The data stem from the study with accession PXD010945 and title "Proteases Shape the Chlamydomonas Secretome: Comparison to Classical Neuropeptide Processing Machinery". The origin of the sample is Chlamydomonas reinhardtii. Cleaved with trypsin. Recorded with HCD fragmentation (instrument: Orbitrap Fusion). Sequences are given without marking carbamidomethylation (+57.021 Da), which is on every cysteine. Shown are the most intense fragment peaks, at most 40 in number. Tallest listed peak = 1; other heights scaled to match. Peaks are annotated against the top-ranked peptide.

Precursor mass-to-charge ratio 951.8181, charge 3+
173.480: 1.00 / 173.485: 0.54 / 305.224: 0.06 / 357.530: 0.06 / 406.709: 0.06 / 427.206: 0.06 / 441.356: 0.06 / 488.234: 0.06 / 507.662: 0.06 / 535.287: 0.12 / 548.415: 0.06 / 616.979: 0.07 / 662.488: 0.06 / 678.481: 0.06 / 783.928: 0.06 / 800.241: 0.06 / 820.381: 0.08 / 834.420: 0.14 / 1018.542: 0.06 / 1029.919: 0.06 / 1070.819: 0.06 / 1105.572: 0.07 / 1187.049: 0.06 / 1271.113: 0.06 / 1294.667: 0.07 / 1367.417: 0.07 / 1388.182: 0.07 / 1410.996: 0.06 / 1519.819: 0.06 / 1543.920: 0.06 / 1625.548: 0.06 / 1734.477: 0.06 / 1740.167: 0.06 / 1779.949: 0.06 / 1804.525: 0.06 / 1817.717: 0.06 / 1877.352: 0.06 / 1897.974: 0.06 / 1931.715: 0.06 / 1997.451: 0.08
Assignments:
834.420,y(7)
1018.542,y(9)
1105.572,y(10)
535.287,b(5)
488.234,y(4)-NH3
What it could be:
1. KAYTAPGQAGPVALEMYSALTDIQTEK | weak, 60%
Observed mass: 2852.432 Da